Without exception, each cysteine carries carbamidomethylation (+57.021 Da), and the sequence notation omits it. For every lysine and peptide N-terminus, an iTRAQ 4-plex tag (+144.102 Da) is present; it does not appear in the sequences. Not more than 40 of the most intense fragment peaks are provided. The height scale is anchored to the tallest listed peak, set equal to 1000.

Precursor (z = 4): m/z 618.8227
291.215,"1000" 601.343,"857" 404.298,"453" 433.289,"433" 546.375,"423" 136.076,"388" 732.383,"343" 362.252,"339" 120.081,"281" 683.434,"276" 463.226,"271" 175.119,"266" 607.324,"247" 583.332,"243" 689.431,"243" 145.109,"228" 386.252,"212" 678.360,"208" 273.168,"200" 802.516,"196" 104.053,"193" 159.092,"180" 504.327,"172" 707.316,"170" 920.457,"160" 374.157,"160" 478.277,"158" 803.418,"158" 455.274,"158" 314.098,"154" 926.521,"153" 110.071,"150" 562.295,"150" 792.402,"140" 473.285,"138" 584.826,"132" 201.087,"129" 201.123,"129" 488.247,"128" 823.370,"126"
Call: QISQMADDTVAELDQHLAAK
Confidence in the match: 99%
PTMs: only the fixed ones
Theoretical neutral mass: 2471.2570 Da
Mass error: +1.9 ppm
Bonds covered: 13 of 19
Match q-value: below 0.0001
Protein match: Ribosome-recycling factor, mitochondrial (Mrrf, Q9D6S7)
Protein's organism: Mus musculus
Observed mass: 2471.262 Da
Peak identities:
  104.05 imm(M)
  110.07 imm(H)
  145.11 intact tag
  201.09 internal AE
  201.12 internal IS
  273.17 b1
  291.22 y1
  362.25 y2
  386.25 b2
  433.29 y3
  455.27 b3-H2O
  473.29 b3
  546.38 y4
  583.33 b4-H2O
  584.83 y9^2
  601.34 b4
  683.43 y5
  732.38 b5
  803.42 b6
  926.52 y7

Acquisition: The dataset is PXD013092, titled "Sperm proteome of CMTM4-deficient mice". The sample originates from Mus musculus. The sample: material: sperm; itraq mix: Cmtm4 knockout and wild type. Cleavage enzyme: trypsin. The experiment used Q Exactive as its mass spectrometer.